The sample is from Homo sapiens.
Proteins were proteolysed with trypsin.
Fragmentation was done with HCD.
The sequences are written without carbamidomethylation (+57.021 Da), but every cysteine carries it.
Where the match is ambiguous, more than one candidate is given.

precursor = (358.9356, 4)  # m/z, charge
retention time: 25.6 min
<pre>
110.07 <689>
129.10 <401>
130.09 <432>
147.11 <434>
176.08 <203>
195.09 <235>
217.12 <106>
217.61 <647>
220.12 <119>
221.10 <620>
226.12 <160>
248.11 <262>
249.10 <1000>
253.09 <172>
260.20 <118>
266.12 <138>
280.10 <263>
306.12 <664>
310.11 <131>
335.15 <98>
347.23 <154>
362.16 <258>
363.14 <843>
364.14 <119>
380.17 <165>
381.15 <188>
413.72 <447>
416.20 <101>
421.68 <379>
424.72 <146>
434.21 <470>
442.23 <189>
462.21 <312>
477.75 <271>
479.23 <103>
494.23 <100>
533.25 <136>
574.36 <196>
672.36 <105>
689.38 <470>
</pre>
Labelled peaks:
y1: 147.11
y2: 260.20
y3: 347.23
y5: 574.36
y6: 689.38
y7++: 413.72
y8++: 442.23
y9++: 477.75
b2: 266.12
b4: 380.17
b5: 479.23
y1-H2O: 129.10
y1-NH3: 130.09
y6-NH3: 672.36
b2-H2O: 248.11
b2-NH3: 249.10
b3-NH3: 306.12
b4-H2O: 362.16
b4-NH3: 363.14
b5-NH3: 462.21
b6-NH3: 533.25
b9-NH3++: 421.68
int(HG): 195.09
int(HD): 253.09
int(GHD): 310.11
int(AGHD): 381.15
imm. H: 110.07
Top hit: QHGGVAGHDLNSLK - 99%
PTMs: none; Theoretical neutral mass: 1431.7219 Da; Backbone bonds with an ion: 10 of 13; Organism: Homo sapiens; Measured neutral mass: 1431.713 Da; Stretches of unproven order: Q1-H2, L10-N11